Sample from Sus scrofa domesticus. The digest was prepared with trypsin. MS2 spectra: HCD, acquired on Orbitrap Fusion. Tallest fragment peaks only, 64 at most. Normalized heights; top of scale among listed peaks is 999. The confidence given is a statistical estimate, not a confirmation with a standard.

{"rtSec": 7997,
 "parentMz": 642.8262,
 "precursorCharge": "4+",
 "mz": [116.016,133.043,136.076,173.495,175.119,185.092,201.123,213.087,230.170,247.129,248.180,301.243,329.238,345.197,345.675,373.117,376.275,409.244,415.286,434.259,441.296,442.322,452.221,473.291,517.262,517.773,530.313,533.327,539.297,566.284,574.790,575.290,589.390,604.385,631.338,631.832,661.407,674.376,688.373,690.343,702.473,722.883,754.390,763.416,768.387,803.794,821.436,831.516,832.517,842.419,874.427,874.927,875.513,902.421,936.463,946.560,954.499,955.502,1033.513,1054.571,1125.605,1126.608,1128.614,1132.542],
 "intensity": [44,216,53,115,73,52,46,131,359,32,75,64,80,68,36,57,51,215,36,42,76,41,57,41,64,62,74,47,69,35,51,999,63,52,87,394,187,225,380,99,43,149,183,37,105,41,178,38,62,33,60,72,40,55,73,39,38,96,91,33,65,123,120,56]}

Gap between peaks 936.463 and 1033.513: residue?
A residue mass of 97.053, that of proline (P), matches the observed gap of 97.050.

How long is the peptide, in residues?
The peptide is 18 residues long.

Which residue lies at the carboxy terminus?
Leucine or isoleucine, symbol L/I.

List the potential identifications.
[TMT6plex]-GFVTERDDILC[Carbamidomethyl]PDC[Carbamidomethyl]GK[TMT6plex]DI
Confidence: firm, 99%

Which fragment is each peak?
575.29 = b8^2+; 631.83 = b9^2+; 688.37 = b10^2+; 230.17 = whole tag; 133.04 = C(cam) immonium; 661.41 = y4; 821.44 = y5; 213.09 = PD internal; 768.39 = b11^2+; 690.34 = DC[Carbamidomethyl]GK[TMT6plex] internal; 1033.51 = y7; 530.31 = GK[TMT6plex]D internal; 936.46 = y6; 874.93 = b13^2+ isotope; 517.26 = y7^2+; 517.77 = b7^2+; 874.43 = b13^2+; 373.12 = C[Carbamidomethyl]PD internal; 1132.54 = b8-NH3; 902.42 = PDC[Carbamidomethyl]GK[TMT6plex]D internal; 185.09 = PD-CO internal; 604.39 = y3; 533.33 = b3; 201.12 = VT internal; 434.26 = b2; 473.29 = K[TMT6plex]D internal; 763.42 = b5; 415.29 = GK[TMT6plex] internal; 566.28 = b8-H2O^2+; 247.13 = y2

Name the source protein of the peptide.
Four and a half LIM domains 2 (A0A8D0RCU1), residues 316 to 333; number of other genes with the same peptide: 2.

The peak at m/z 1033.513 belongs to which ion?
The m/z 1033.513 peak is y7, meaning the last 7 residues (PDCGKDI), charge 1+.

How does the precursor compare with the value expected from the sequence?
The calculated m/z comes out at 642.8264, for an error of -0.3 ppm.

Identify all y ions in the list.
y2, y3, y4, y5, y6 and y7.